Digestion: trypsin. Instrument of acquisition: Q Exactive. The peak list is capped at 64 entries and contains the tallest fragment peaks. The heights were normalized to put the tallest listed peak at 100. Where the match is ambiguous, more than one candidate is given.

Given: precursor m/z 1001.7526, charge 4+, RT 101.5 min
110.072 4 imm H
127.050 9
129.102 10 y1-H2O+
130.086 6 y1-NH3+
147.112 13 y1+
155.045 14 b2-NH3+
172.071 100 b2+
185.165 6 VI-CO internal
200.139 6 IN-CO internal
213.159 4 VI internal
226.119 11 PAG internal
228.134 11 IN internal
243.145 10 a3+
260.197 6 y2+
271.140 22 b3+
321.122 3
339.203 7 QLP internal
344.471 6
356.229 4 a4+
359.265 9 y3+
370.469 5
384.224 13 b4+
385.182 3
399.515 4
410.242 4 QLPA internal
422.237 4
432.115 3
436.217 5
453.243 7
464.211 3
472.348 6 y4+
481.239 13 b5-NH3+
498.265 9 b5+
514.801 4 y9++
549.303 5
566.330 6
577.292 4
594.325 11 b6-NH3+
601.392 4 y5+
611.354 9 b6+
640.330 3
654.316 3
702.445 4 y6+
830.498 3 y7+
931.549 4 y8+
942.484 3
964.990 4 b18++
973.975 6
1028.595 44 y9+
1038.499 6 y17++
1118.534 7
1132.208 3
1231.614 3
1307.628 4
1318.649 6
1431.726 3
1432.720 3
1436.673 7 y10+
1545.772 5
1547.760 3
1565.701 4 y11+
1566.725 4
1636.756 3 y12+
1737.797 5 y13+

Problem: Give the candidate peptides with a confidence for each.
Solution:
1. GNVINLSLGFSHPVDHQLPAGITAEC[+305.0682]PTQTEIVLK: 90%

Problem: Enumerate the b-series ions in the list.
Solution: b2, b3, b4, b5, b6 and b18.